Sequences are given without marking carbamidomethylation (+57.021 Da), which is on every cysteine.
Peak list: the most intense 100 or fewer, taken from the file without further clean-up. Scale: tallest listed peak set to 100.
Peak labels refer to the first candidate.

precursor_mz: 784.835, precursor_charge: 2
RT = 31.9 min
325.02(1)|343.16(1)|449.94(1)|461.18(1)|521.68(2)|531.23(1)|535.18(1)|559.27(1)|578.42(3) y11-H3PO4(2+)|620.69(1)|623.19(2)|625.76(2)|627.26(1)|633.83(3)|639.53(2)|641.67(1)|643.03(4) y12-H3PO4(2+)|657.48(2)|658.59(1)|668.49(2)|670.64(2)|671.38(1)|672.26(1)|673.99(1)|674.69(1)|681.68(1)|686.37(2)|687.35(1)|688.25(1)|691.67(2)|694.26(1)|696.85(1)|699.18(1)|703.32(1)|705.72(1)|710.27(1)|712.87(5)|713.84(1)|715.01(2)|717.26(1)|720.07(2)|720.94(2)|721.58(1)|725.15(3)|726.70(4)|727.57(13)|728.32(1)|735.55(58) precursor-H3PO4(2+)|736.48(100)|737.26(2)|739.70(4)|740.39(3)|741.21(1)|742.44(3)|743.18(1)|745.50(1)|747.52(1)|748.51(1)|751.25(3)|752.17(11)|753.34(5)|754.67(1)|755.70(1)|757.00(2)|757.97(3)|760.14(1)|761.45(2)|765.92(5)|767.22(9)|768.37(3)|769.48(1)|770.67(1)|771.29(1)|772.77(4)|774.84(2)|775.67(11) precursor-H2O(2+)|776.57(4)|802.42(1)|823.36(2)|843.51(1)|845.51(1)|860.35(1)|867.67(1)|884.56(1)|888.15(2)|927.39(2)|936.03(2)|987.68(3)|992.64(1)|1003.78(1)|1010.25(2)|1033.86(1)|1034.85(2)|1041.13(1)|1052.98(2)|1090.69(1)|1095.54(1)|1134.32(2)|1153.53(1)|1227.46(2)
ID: ADEDKS(+79.97)DAEGKPAR
Reliability: high
Not ruled out: none
Elemental formula: C59H98N19O29P; Matched intensity: 21%; Backbone bonds with an ion: 0 of 13; Source protein: Transcription elongation factor A protein-like 5 (Tceal5, Q8CCT4); Protein positions: 30-43; Organism: Mus musculus

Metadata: Taxon: Mus musculus. Sample details: material: hippocampus; time: 9 months of age; extract: TiO2-enriched phosphopeptides. Digested with trypsin. Acquisition: CID on LTQ Orbitrap Elite. Fragment m/z values are accurate only to about 0.5.